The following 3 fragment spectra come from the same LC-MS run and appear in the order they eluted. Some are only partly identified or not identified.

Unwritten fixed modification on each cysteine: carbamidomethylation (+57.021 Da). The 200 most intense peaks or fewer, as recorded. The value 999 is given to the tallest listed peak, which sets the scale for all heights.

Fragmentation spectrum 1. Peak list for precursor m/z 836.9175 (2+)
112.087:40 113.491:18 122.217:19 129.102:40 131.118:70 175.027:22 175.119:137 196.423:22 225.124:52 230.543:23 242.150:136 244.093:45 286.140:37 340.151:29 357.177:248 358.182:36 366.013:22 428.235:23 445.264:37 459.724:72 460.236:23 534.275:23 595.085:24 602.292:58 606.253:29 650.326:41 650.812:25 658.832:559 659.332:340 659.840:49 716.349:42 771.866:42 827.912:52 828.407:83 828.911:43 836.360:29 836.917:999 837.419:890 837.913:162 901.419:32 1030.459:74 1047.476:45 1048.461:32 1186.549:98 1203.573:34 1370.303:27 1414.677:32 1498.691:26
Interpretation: LQDIGVENTED(me)NRR (25%) or LQDIGVENTE(me)DNRR (15%) or something unlisted (60%)
Too few site-determining ions to place the modification firmly.
Fragment matches for the leading candidate:
112.087: immonium R-NH3
175.119: y1
225.124: b2-NH3
242.150: b2
244.093: internal-QD
286.140: internal-DIG
340.151: b3-NH3
357.177: b3
358.182: b3 M+1
428.235: y3-NH3
445.264: y3
459.724: y7 2+
602.292: y10 2+
658.832: y11 2+
659.332: y11 2+ M+1
659.840: y11 2+ M+2
716.349: y12 2+
771.866: y13-NH3 2+
827.912: p-H2O 2+
828.407: p-NH3 2+
828.911: p-NH3 2+ M+1
836.917: p 2+
837.419: p 2+ M+1
837.913: p 2+ M+2
901.419: y7-NH3
1030.459: y8-NH3
1047.476: y8
1186.549: y10-NH3
1203.573: y10

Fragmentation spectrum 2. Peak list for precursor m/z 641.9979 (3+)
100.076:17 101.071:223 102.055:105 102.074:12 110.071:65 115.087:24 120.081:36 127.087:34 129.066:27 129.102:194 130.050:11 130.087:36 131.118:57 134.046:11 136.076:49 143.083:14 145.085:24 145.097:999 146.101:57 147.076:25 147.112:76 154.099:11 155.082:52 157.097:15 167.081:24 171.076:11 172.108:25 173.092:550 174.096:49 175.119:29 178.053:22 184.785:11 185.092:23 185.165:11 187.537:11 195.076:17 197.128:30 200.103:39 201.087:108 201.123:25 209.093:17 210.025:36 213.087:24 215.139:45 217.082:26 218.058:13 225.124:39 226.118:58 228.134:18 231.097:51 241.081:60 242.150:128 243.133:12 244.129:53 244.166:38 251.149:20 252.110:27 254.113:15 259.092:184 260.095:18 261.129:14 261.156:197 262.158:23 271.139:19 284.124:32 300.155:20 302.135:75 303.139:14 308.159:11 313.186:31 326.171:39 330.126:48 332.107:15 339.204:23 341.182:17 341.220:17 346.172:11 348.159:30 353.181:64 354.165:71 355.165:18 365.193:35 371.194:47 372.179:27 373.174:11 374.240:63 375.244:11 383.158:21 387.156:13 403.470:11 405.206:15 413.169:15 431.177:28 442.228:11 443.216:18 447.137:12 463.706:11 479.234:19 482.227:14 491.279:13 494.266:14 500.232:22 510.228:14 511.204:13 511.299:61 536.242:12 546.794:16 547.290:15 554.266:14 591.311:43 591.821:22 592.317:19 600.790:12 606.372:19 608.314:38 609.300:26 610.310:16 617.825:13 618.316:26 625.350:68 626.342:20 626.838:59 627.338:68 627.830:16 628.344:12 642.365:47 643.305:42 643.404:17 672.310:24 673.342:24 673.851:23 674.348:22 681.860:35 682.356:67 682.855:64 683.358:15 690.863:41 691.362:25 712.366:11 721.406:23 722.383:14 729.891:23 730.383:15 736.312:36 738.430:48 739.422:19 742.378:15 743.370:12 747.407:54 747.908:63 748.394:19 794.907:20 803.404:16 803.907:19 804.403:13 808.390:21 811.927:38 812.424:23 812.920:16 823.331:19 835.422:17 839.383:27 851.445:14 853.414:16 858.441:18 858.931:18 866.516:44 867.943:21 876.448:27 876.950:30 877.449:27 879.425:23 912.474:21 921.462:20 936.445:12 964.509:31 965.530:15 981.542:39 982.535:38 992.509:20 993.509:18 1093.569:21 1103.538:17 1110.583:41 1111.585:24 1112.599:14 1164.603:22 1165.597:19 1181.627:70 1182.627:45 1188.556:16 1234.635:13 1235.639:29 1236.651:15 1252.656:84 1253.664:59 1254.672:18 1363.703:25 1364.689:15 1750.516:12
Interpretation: unidentified

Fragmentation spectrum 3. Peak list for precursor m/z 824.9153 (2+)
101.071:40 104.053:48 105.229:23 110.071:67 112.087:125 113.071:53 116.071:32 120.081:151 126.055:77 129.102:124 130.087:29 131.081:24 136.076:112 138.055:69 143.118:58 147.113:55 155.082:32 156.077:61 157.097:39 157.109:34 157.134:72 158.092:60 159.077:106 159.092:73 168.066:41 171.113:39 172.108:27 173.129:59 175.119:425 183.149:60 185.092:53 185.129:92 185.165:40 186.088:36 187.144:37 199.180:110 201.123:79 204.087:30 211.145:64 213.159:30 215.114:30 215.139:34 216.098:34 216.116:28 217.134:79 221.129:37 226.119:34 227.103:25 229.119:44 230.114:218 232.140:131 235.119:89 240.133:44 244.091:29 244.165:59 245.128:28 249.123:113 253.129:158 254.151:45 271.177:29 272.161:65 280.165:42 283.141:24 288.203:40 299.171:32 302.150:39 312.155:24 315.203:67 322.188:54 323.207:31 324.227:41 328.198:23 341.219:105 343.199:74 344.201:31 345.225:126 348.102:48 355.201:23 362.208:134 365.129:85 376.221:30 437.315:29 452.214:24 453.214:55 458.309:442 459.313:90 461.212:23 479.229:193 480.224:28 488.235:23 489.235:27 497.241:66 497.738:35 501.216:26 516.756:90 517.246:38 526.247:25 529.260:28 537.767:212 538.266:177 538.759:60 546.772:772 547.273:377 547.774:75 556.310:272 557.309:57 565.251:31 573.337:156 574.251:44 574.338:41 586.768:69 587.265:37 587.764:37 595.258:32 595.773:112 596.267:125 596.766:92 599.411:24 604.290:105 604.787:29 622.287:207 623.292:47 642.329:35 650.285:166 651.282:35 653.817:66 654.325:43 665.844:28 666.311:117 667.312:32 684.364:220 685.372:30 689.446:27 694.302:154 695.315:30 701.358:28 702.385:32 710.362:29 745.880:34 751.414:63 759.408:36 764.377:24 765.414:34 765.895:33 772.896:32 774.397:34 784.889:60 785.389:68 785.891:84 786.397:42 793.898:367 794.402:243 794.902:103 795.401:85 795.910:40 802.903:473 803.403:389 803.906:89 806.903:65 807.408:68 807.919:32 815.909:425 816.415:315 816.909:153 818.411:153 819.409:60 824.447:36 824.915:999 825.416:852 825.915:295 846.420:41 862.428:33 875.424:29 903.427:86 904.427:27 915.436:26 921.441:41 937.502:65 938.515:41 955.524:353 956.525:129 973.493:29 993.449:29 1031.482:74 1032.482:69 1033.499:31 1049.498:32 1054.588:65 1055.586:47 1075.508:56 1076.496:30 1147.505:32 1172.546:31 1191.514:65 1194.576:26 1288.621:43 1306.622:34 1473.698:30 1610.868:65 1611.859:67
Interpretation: TGAIVDVPVGDELLGR + a calcium ion in place of two protons (+37.947 Da) (site open) (85%) or something unlisted (15%)
Fragment matches:
112.087: immonium R-NH3
131.081: a2
157.109: y1-H2O
158.092: y1-NH3
159.077: b2
175.119: y1
215.114: y2-NH3
230.114: b3
232.140: y2
254.151: internal-PVG
315.203: a4
328.198: y3-NH3
341.219: internal-GAIV
343.199: b4
344.201: b4 M+1
345.225: y3
458.309: y4
459.313: y4 M+1
595.773: y11-NH3 2+
604.290: y11 2+
604.787: y11 2+ M+1
653.817: y12 2+
666.311: a7
667.312: a7 M+1
684.364: y6-H2O
685.372: y6-H2O M+1
694.302: b7
701.358: y13-H2O 2+
702.385: y6
710.362: y13 2+
745.880: y14 2+
759.408: y7
774.397: y15 2+
815.909: p-H2O 2+
816.415: p-H2O 2+ M+1
824.915: p 2+
825.416: p 2+ M+1
825.915: p 2+ M+2
937.502: y9-H2O
955.524: y9
956.525: y9 M+1
1054.588: y10
1055.586: y10 M+1
1191.514: b12
1288.621: y12-H2O
1306.622: y12

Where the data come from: Digestion of the proteins employed trypsin. Recorded with HCD fragmentation (instrument: Q Exactive Plus).